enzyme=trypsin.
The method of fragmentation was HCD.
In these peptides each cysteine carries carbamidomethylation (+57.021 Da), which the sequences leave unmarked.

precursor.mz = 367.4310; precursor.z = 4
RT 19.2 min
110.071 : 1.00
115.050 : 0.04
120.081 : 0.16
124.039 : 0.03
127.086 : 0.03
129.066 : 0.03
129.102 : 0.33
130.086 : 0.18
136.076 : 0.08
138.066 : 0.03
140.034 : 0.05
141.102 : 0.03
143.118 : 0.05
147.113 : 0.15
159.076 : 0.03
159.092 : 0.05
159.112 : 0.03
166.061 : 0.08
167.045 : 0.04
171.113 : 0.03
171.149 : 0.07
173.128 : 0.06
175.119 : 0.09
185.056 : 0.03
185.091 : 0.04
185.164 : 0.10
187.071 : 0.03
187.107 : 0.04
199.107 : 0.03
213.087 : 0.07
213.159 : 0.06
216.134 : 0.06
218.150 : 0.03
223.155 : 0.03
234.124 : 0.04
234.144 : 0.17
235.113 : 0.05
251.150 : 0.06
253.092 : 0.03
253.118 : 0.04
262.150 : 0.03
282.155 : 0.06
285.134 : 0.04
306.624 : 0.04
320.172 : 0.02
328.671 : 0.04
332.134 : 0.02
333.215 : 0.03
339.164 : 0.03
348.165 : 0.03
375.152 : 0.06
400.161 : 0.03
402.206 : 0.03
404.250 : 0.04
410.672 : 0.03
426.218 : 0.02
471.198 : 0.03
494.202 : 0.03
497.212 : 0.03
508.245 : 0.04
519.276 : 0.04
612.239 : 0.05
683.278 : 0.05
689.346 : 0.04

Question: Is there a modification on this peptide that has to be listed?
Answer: Modifications to report: none.

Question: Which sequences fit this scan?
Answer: NSIHPDFHDAVSK [firm, 99%]

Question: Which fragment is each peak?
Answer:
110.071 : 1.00 [imm. H]
115.050 : 0.04 [unassigned]
120.081 : 0.16 [imm. F]
124.039 : 0.03 [unassigned]
127.086 : 0.03 [unassigned]
129.066 : 0.03 [unassigned]
129.102 : 0.33 [y1-H2O+]
130.086 : 0.18 [y1-NH3+]
136.076 : 0.08 [unassigned]
138.066 : 0.03 [unassigned]
140.034 : 0.05 [unassigned]
141.102 : 0.03 [unassigned]
143.118 : 0.05 [internal AV-CO]
147.113 : 0.15 [y1+]
159.076 : 0.03 [internal DA-CO]
159.092 : 0.05 [unassigned]
159.112 : 0.03 [internal VS-CO]
166.061 : 0.08 [unassigned]
167.045 : 0.04 [unassigned]
171.113 : 0.03 [internal AV]
171.149 : 0.07 [unassigned]
173.128 : 0.06 [unassigned]
175.119 : 0.09 [unassigned]
185.056 : 0.03 [b2-NH3+]
185.091 : 0.04 [internal PD-CO]
185.164 : 0.10 [unassigned]
187.071 : 0.03 [internal DA]
187.107 : 0.04 [internal VS]
199.107 : 0.03 [unassigned]
213.087 : 0.07 [internal PD]
213.159 : 0.06 [unassigned]
216.134 : 0.06 [y2-H2O+]
218.150 : 0.03 [unassigned]
223.155 : 0.03 [internal IH-CO]
234.124 : 0.04 [unassigned]
234.144 : 0.17 [y2+]
235.113 : 0.05 [unassigned]
251.150 : 0.06 [internal IH]
253.092 : 0.03 [internal HD]
253.118 : 0.04 [unassigned]
262.150 : 0.03 [unassigned]
282.155 : 0.06 [unassigned]
285.134 : 0.04 [internal FH]
306.624 : 0.04 [unassigned]
320.172 : 0.02 [unassigned]
328.671 : 0.04 [y6++]
332.134 : 0.02 [unassigned]
333.215 : 0.03 [y3+]
339.164 : 0.03 [y9+++]
348.165 : 0.03 [unassigned]
375.152 : 0.06 [unassigned]
400.161 : 0.03 [internal DFH]
402.206 : 0.03 [y7++]
404.250 : 0.04 [y4+]
410.672 : 0.03 [unassigned]
426.218 : 0.02 [unassigned]
471.198 : 0.03 [internal FHDA]
494.202 : 0.03 [unassigned]
497.212 : 0.03 [internal HPDF]
508.245 : 0.04 [y9++]
519.276 : 0.04 [y5+]
612.239 : 0.05 [internal PDFHD]
683.278 : 0.05 [internal PDFHDA]
689.346 : 0.04 [unassigned]

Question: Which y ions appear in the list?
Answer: y1, y2, y3, y4, y5, y6, y7 and y9.

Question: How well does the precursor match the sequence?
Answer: -0.1 ppm, based on a calculated m/z of 367.4310.